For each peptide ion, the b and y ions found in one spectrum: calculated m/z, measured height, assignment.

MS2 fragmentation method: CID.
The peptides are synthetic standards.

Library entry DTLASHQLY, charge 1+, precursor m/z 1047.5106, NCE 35
  295.165,0.01 (y2)
  330.166,0.01 (b3)
  401.203,0.01 (b4)
  423.224,0.02 (y3)
  488.235,0.01 (b5)
  560.283,0.09 (y4)
  625.294,0.17 (b6)
  647.315,0.10 (y5)
  718.352,0.09 (y6)
  753.353,0.71 (b7)
  831.436,0.05 (y7)
  866.437,1.00 (b8)
  932.484,0.11 (y8)

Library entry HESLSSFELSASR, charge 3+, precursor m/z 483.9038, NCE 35
  167.098,0.01 (y3 2+)
  175.119,0.04 (y1)
  210.614,0.01 (y4 2+)
  234.116,0.01 (b4 2+)
  262.151,0.19 (y2)
  267.109,0.11 (b2)
  267.156,0.11 (y5 2+)
  321.148,0.01 (b6 2+)
  331.677,0.04 (y6 2+)
  333.188,0.52 (y3)
  354.141,0.01 (b3)
  394.682,0.16 (b7 2+)
  405.211,0.07 (y7 2+)
  420.220,0.96 (y4)
  448.727,0.04 (y8 2+)
  459.204,0.79 (b8 2+)
  467.225,0.07 (b4)
  515.746,0.85 (b9 2+)
  533.304,0.48 (y5)
  548.785,0.01 (y10 2+)
  554.257,0.06 (b5)
  559.262,1.00 (b10 2+)
  592.301,0.01 (y11 2+)
  594.780,0.14 (b11 2+)
  638.296,0.16 (b12 2+)
  641.289,0.17 (b6)
  656.823,0.01 (y12 2+)
  662.347,0.19 (y6)
  788.357,0.14 (b7)
  809.415,0.01 (y7)
  896.447,0.01 (y8)
  917.400,0.36 (b8)
  1030.484,0.01 (b9)
  1117.516,0.01 (b10)

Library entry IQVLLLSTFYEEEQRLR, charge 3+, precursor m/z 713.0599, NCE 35
  242.150,0.07 (b2)
  288.203,0.01 (y2)
  341.218,0.06 (b3)
  351.206,0.01 (y5 2+)
  444.304,0.01 (y3)
  454.302,0.03 (b4)
  480.249,0.01 (y7 2+)
  561.781,0.01 (y8 2+)
  567.386,0.04 (b5)
  572.363,0.01 (y4)
  635.315,0.02 (y9 2+)
  680.471,0.03 (b6)
  685.839,0.08 (y10 2+)
  701.405,0.04 (y5)
  729.355,0.13 (y11 2+)
  767.503,0.01 (b7)
  785.897,0.19 (y12 2+)
  830.448,0.01 (y6)
  842.439,0.20 (y13 2+)
  868.550,0.01 (b8)
  898.981,0.41 (y14 2+)
  925.488,0.01 (b15 2+)
  948.515,1.00 (y15 2+)
  1012.544,0.05 (y16 2+)
  1015.619,0.01 (b9)
  1122.554,0.01 (y8)
  1178.682,0.01 (b10)
  1436.767,0.01 (b12)

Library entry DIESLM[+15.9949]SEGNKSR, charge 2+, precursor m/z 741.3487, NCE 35
  229.118,0.08 (b2)
  262.151,0.11 (y2)
  358.161,0.08 (b3)
  389.196,0.01 (y7 2+)
  390.246,0.11 (y3)
  445.193,0.13 (b4)
  462.714,0.04 (y8 2+)
  504.289,0.07 (y4)
  519.256,0.08 (y9 2+)
  558.277,0.07 (b5)
  561.310,0.60 (y5)
  562.772,0.70 (y10 2+)
  627.293,0.66 (y11 2+)
  654.293,0.01 (b12 2+)
  683.835,1.00 (y12 2+)
  690.353,0.20 (y6)
  705.312,0.12 (b6)
  777.385,0.73 (y7)
  792.344,0.03 (b7)
  921.387,0.06 (b8)
  924.420,0.70 (y8)
  978.408,0.01 (b9)
  1037.504,0.14 (y9)
  1092.451,0.03 (b10)
  1124.536,0.30 (y10)
  1220.546,0.02 (b11)
  1253.579,0.08 (y11)
  1307.578,0.07 (b12)

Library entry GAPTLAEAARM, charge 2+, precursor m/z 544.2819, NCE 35
  226.119,0.01 (b3)
  289.142,0.01 (y5 2+)
  306.159,0.10 (y2)
  327.166,0.01 (b4)
  377.197,0.08 (y3)
  381.202,0.01 (y7 2+)
  440.250,0.14 (b5)
  448.234,0.07 (y4)
  469.756,0.71 (b10 2+)
  480.253,1.00 (y9 2+)
  511.287,0.09 (b6)
  515.771,0.02 (y10 2+)
  577.276,0.11 (y5)
  640.330,0.05 (b7)
  648.313,0.25 (y6)
  711.367,0.07 (b8)
  761.397,0.04 (y7)
  782.404,0.11 (b9)
  862.445,0.01 (y8)
  938.505,0.17 (b10)
  959.498,0.02 (y9)

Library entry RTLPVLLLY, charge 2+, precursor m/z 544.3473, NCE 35
  182.081,0.04 (y1)
  258.156,0.01 (b2)
  284.184,0.01 (b5 2+)
  295.165,0.14 (y2)
  340.726,0.01 (b6 2+)
  371.240,0.01 (b3)
  397.268,0.30 (b7 2+)
  408.249,0.02 (y3)
  453.810,1.00 (b8 2+)
  468.293,0.01 (b4)
  521.333,0.05 (y4)
  567.361,0.02 (b5)
  680.445,0.06 (b6)
  717.455,0.01 (y6)
  793.529,0.39 (b7)
  830.539,0.01 (y7)
  906.614,0.12 (b8)

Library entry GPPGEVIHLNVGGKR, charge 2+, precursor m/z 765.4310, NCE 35
  252.134,0.02 (b3)
  303.214,0.02 (y2)
  309.156,0.02 (b4)
  360.235,0.04 (y3)
  372.230,0.01 (y7 2+)
  394.208,0.02 (b8 2+)
  417.257,0.14 (y4)
  438.198,0.13 (b5)
  440.759,0.04 (y8 2+)
  497.301,0.03 (y9 2+)
  507.772,0.02 (b10 2+)
  516.325,0.08 (y5)
  537.267,0.21 (b6)
  546.835,0.05 (y10 2+)
  557.306,0.03 (b11 2+)
  611.357,0.06 (y11 2+)
  614.328,0.04 (b13 2+)
  630.368,0.43 (y6)
  650.351,0.32 (b7)
  678.375,0.02 (b14 2+)
  688.394,0.67 (y13 2+)
  743.452,0.78 (y7)
  787.410,0.23 (b8)
  880.511,1.00 (y8)
  900.494,0.30 (b9)
  993.595,0.60 (y9)
  1014.537,0.07 (b10)
  1092.664,0.27 (y10)
  1113.605,0.16 (b11)
  1170.627,0.06 (b12)
  1221.706,0.03 (y11)
  1227.648,0.03 (b13)
  1278.728,0.24 (y12)
  1355.743,0.23 (b14)
  1375.781,0.36 (y13)